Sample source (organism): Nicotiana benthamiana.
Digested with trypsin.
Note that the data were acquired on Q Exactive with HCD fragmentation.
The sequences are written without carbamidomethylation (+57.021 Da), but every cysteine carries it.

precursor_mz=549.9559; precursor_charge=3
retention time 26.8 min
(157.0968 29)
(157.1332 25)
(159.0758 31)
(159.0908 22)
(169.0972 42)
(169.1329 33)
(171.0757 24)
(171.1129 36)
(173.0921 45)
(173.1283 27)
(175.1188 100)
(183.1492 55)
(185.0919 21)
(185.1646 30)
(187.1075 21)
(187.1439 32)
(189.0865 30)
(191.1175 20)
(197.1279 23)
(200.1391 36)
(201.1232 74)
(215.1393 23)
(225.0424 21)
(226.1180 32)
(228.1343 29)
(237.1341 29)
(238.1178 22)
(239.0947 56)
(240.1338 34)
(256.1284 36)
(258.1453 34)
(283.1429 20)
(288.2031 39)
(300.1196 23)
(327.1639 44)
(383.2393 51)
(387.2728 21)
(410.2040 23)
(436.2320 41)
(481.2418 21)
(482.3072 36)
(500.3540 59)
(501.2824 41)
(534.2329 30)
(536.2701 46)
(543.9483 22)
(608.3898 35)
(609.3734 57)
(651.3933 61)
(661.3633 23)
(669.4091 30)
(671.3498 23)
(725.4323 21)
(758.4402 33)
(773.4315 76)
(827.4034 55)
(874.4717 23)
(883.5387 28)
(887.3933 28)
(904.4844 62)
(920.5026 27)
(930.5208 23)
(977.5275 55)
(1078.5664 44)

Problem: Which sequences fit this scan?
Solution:
- APSAATATGFYQVHVK - 0.99

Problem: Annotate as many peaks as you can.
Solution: y6 773.43; y8 977.53; y3 383.24; b4 327.16; y9 1078.57; b2 169.10; y4 482.31; b3 256.13; a3 228.13; y7 920.50; b3-H2O 238.12; p-H2O³⁺ 543.95; b6-H2O 481.24

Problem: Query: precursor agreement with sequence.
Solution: Taking 549.9545 as the calculated m/z, the error equals +2.6 ppm.